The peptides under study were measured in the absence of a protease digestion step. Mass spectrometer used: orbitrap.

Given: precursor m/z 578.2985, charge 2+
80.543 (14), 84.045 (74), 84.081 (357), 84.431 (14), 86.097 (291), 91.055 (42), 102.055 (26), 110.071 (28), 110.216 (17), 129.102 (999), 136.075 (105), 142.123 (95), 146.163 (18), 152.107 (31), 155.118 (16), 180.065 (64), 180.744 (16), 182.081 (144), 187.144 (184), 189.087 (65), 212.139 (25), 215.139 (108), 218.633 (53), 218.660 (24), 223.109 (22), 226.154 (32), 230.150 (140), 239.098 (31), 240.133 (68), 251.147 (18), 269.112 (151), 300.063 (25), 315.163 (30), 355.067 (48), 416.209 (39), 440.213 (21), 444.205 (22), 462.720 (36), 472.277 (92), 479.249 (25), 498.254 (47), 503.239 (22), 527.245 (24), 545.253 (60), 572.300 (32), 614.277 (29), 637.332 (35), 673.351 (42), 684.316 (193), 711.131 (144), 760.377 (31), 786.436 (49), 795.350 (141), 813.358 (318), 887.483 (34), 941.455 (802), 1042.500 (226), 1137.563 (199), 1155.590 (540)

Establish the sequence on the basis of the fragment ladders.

Charge 2+ and m/z 578.2985 put the neutral mass of the precursor at 1154.582 Da.

y series, C-terminal end first, starting from the mass of water plus a proton (19.018):
y1 182.081: +163.063 = Y
y2 269.112: +87.031 = S
y4 498.254: +229.142 = a gap consistent with K + T
y(n) 684.316: +186.062 = a gap consistent with W, or A + D, or E + G
y(n) 813.358: +129.042 = E
y(n) 941.455: +128.097 = K
y(n) 1042.500: +101.045 = T
Gap between the last y ion and the whole peptide (MH+): 113.09 = L/I

Stepping through the b ions from the N-terminus, beginning from a proton (1.007):
b2 215.139: +214.132 = a gap consistent with L/I + T
b4 472.277: +257.138 = a gap consistent with E + K, or R + T
b(n) 786.436: +314.159 = a gap consistent with K + W
b(n) 887.483: +101.047 = T
Gap from the last b ion to MH+ - H2O: 250.10 = a gap consistent with C + F, or S + Y

Joining the ladders at b 786.436 and y 498.254: 128.09 = K

So far the sequence reads LTKE[186.062]KTSY, with masses in place of the unread parts. L stands for leucine or isoleucine, which have the same mass.

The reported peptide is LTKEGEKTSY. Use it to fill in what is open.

186.062: GE, 186.064 by calculation
Whole peptide: calculated 1154.582 Da, measured 1154.582.

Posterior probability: 0.99
Peak labels: {"imm. E-H2O": 84.045, "imm. K-NH3": 84.081, "imm. L/I": 86.097, "imm. E": 102.055, "imm. Y": 136.075, "y1": 182.081, "a2": 187.144, "internal TS": 189.087, "internal TK-H2O": 212.139, "b2": 215.139, "internal TK": 230.150, "y2": 269.112, "internal KEG": 315.163, "internal KEGE": 444.205, "y8-NH3^2+": 462.720, "b4": 472.277, "b9-NH3^2+": 479.249, "y4": 498.254, "y6": 684.316, "b7": 786.436, "y7-H2O": 795.350, "y7": 813.358, "b8": 887.483, "y8": 941.455, "y9": 1042.500, "p": 1155.590}